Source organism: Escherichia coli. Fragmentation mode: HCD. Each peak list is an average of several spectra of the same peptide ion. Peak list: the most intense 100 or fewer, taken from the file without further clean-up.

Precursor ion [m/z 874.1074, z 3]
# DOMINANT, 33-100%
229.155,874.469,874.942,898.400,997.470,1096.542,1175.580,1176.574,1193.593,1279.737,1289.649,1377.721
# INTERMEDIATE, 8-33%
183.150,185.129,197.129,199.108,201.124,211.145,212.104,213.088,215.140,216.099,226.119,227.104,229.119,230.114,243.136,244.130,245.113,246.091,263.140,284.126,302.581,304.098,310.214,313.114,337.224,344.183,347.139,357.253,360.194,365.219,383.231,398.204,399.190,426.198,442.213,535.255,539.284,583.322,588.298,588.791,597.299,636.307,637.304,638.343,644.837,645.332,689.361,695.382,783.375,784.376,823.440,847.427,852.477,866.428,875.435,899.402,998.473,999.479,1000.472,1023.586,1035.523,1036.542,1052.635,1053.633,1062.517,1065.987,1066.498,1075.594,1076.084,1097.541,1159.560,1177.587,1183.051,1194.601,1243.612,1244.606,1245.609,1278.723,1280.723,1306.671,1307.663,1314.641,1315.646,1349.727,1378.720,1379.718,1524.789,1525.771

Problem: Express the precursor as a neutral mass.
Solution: Evaluating 3 × (m/z − 1.00728) gives 2619.300 Da.

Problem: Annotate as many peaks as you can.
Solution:
y(5)	535.255
y(6) +T	636.307
y(7) +F	783.375
y(8) +D	898.400
y(9) +V	997.470
y(10) +V	1096.542
y(11) +F	1243.612
y(12) +A	1314.641
b(3) +Q(pyro)SN	313.114
b(4) +L	426.198
b(5) +I	539.284
b(6) +R	695.382
b(7) +Q	823.440
b(9) +PD	1035.523
b(11) +GT	1193.593
b(11)^2	597.299
b(12) +I	1306.671
b(13) +A	1377.721
b(13)^2	689.361
b(14) +F	1524.789
b(11)-H2O	1175.580
b(11)-NH3	1176.574
b(11)-H2O^2	588.298
b(11)-NH3^2	588.791
b(12)-NH3	1289.649
b(12)-H2O^2	644.837
a(4)	398.204
a(13)	1349.727
int IA	185.129
int TI-H2O	197.129
int TGA-H2O	212.104
int PD	213.088
int TI	215.140
int QP	226.119
int TGA	230.114
b(12)-H2O^2 M+1	645.332
y(7) M+1	784.376
y(8) M+1	899.402
y(9) M+1	998.473
y(9) M+2	999.479
y(9) M+3	1000.472
b(9) M+1	1036.542
y(10) M+1	1097.541
b(11)-NH3 M+1	1177.587
b(11) M+1	1194.601
y(11) M+1	1244.606
y(11) M+2	1245.609
b(12) M+1	1307.663
y(12) M+1	1315.646
b(13) M+1	1378.720
b(13) M+2	1379.718
b(14) M+1	1525.771

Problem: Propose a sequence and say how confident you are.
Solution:
1. Q(pyro)SNLIRQPDGTIAFVVDFTGAEMK (99%)

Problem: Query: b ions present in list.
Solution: b3, b4, b5, b6, b7, b9, b11, b12, b13 and b14.

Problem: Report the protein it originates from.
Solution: Glucans biosynthesis protein G (mdoG, P33136), residues 414 to 437.